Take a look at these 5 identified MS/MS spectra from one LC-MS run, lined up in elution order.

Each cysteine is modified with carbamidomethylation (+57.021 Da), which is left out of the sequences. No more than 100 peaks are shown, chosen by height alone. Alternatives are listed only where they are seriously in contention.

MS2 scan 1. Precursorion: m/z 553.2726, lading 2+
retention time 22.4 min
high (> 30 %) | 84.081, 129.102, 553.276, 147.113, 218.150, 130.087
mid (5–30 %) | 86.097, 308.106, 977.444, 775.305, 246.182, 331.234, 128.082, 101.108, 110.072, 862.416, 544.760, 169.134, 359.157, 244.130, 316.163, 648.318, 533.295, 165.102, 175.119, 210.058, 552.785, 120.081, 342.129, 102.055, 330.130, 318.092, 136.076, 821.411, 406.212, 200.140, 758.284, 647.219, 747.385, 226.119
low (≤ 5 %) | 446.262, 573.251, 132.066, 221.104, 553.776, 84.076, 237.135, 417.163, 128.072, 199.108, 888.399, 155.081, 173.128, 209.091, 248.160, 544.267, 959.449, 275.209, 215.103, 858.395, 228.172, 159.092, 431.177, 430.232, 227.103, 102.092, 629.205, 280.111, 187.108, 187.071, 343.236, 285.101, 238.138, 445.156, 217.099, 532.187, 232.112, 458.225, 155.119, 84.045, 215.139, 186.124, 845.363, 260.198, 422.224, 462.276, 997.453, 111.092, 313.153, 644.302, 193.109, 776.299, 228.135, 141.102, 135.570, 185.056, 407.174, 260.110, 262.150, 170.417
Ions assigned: 84.081 imm K-NH3, 86.097 imm L/I, 101.108 a(1), 129.102 y(1)-H2O, 130.087 y(1)-NH3, 147.113 y(1), 200.140 y(2)-H2O, 218.150 y(2), 226.119 b(2)-H2O, 227.103 b(2)-NH3, 244.130 b(2), 318.092 DSD internal, 330.130 DDV internal, 331.234 y(3), 342.129 b(3)-NH3, 359.157 b(3), 417.163 DVDS internal, 430.232 a(4), 431.177 DSDI internal, 445.156 DDVD internal, 446.262 y(4), 458.225 b(4), 533.295 y(5), 544.267 p-H2O 2+, 544.760 p-NH3 2+, 553.276 p 2+, 553.776 p 2+ isotope, 573.251 b(5), 648.318 y(6), 747.385 y(7), 758.284 b(7)-NH3, 775.305 b(7), 862.416 y(8), 888.399 b(8), 977.444 y(9)
Ranking:
1) KDDVDSDIAK: near certain, 99%
Error: +0.7 ppm
Intensity explained: 68%
From protein: Calnexin (cnx-1, P34652)

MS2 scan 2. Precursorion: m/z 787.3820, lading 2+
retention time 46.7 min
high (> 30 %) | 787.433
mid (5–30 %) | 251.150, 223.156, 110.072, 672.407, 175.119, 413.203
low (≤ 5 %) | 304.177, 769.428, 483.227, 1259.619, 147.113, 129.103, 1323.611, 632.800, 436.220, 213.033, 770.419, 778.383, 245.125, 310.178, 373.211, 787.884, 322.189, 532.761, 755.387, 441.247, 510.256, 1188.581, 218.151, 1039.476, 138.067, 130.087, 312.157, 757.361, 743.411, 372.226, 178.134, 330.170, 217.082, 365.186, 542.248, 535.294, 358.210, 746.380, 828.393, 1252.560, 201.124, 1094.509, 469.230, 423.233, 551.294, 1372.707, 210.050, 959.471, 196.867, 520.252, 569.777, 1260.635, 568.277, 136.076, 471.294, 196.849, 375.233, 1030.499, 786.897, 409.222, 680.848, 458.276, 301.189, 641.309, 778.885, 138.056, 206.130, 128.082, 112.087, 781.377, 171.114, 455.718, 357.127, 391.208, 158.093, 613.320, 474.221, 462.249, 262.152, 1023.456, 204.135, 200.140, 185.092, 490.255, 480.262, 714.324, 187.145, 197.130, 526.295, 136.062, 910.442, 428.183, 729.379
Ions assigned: 110.072 imm H, 129.103 y(1)-H2O, 130.087 y(1)-NH3, 147.113 y(1), 171.114 VA internal, 200.140 y(2)-H2O, 201.124 y(2)-NH3, 218.151 y(2), 223.156 a(2), 251.150 b(2), 301.189 y(3)-CH4SO, 304.177 b(3)-H2O, 322.189 b(3), 365.186 y(3), 372.226 y(4)-CH4SO, 391.208 b(4)-H2O, 409.222 b(4), 436.220 y(4), 455.718 b(9) 2+, 462.249 b(5)-H2O, 471.294 y(5)-CH4SO, 480.262 b(5), 535.294 y(5), 551.294 b(6), 569.777 b(11) 2+, 714.324 b(14) 2+, 729.379 y(7)-CH4SO, 755.387 p-CH4SO 2+, 778.383 p-H2O 2+, 778.885 p-H2O 2+ isotope, 781.377 b(8), 910.442 b(9), 959.471 y(9)-CH4SO, 1023.456 y(9), 1039.476 b(10), 1094.509 y(10), 1188.581 y(12)-CH4SO, 1252.560 y(12), 1259.619 y(13)-CH4SO, 1323.611 y(13), 1372.707 y(14)-CH4SO
Ranking:
1) HLASAATEEEVAM[+15.9949]AK: near certain, 99%
Error: +2.6 ppm
Intensity explained: 32%
From protein: Cytochrome b-c1 complex subunit 1, mitochondrial (ucr-1, P98080)

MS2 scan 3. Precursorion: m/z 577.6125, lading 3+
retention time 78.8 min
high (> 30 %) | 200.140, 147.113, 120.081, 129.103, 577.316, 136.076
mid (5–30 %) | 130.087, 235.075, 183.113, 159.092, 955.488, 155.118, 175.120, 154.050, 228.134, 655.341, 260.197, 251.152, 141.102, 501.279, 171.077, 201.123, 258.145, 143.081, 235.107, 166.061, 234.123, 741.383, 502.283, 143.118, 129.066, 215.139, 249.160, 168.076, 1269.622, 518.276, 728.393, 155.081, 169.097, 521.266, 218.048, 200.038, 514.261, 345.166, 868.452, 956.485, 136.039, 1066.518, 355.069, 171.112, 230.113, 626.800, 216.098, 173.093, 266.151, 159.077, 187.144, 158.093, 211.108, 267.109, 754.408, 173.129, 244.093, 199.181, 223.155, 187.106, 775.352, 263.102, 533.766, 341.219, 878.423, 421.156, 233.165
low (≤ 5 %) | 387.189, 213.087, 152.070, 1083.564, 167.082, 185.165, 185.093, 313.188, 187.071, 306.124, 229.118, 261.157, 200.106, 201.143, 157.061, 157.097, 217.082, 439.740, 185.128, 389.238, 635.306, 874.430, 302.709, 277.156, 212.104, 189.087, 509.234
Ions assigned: 129.103 y(1)-H2O, 130.087 y(1)-NH3, 147.113 y(1), 159.092 imm W, 200.140 a(2), 201.143 a(2) isotope, 211.108 b(2)-NH3, 228.134 b(2), 260.197 y(2), 389.238 y(3), 421.156 SM[+15.9949]W internal, 509.234 HEEL internal, 533.766 y(9)-NH3 2+, 626.800 y(10)-NH3 2+, 655.341 y(5), 754.408 y(6), 868.452 y(7), 955.488 y(8), 956.485 y(8) isotope, 1066.518 y(9)-NH3, 1269.622 y(10)
Ranking:
1) NISM[+15.9949]WQSNVHEELK: near certain, 99%
Error: +3.6 ppm
Intensity explained: 35%
From protein: Spectrin beta chain (sma-1, G5EFW3)

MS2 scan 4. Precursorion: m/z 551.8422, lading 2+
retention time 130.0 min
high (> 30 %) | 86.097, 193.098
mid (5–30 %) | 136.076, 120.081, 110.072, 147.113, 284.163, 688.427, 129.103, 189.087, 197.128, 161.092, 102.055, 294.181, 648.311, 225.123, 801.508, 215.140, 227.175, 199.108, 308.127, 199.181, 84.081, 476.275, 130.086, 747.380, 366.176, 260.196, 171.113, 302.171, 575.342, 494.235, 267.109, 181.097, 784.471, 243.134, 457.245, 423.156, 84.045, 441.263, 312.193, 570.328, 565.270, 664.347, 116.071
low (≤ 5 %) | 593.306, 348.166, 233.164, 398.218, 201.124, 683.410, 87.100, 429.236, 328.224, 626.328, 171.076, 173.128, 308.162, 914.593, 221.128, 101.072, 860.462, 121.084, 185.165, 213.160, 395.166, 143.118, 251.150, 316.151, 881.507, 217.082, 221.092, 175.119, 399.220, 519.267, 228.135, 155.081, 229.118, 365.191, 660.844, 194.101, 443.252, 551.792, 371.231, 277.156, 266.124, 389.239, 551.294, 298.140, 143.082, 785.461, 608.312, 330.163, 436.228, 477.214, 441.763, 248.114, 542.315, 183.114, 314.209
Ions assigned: 84.045 imm E-H2O, 84.081 imm K-NH3, 86.097 imm L/I, 87.100 imm L/I isotope, 102.055 imm E, 129.103 y(1)-H2O, 130.086 y(1)-NH3, 147.113 y(1), 161.092 a(2), 171.076 b(2)-H2O, 189.087 b(2), 260.196 y(2), 284.163 b(3)-H2O, 298.140 VSE-H2O internal, 302.171 b(3), 314.209 SLL internal, 316.151 VSE internal, 371.231 y(3)-H2O, 389.239 y(3), 429.236 LVSE internal, 476.275 y(4), 575.342 y(5), 688.427 y(6), 801.508 y(7), 914.593 y(8)
Ranking:
1) TSLLLVSELK: near certain, 99%
Error: +4.8 ppm
Intensity explained: 40%
From protein: Allophagy receptor allo-1 (allo-1, Q9U389)
Probably co-isolated: GYPTILYFK/2 at m/z 551.30, with 221.092 b(2), 294.181 y(2), 457.245 y(3), 570.328 y(4), 683.410 y(5), 881.507 y(7)

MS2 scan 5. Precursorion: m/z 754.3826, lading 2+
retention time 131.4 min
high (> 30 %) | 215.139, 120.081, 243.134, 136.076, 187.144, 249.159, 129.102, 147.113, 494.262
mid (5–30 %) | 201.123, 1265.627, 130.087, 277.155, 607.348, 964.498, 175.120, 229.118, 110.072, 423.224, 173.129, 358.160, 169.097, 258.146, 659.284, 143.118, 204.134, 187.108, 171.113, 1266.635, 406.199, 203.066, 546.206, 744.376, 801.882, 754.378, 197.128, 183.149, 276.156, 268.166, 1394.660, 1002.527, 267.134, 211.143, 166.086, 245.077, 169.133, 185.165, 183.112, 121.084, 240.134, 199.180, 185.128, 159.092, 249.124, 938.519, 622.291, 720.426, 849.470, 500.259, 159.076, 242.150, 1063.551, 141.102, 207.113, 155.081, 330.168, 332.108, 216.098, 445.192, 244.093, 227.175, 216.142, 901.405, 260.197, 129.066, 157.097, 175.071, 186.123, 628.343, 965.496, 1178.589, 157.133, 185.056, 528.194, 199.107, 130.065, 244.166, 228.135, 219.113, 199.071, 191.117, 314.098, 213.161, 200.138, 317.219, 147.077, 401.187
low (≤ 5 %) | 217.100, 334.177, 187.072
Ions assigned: 120.081 imm F, 121.084 imm F isotope, 129.102 y(1)-H2O, 130.087 y(1)-NH3, 147.113 y(1), 157.133 IA-CO internal, 175.071 SD-CO internal, 185.056 SD-H2O internal, 185.128 IA internal, 191.117 AF-CO internal, 199.180 II-CO internal, 203.066 SD internal, 215.139 a(2), 216.142 a(2) isotope, 219.113 AF internal, 227.175 II internal, 243.134 b(2), 245.077 DE internal, 258.146 y(2)-H2O, 276.156 y(2), 314.098 ESD-H2O internal, 330.168 b(3), 332.108 ESD internal, 358.160 DEI internal, 406.199 y(3)-NH3, 423.224 y(3), 445.192 b(4), 494.262 y(4), 607.348 y(5), 659.284 b(6), 720.426 y(6), 754.378 p 2+, 849.470 y(7), 901.405 b(8), 964.498 y(8), 965.496 y(8) isotope, 1063.551 y(9), 1178.589 y(10), 1265.627 y(11), 1266.635 y(11) isotope, 1394.660 y(12)
Ranking:
1) IESDVDEIIAFEK: near certain, 99%
Error: +3.5 ppm
Intensity explained: 52%
From protein: Neprilysin-1 (nep-1, Q18673)

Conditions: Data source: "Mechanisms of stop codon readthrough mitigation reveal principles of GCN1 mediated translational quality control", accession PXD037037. Organisms in this study: Caenorhabditis elegans and Homo sapiens. Proteins were proteolysed with trypsin. Run on Q Exactive HF, fragmented with HCD.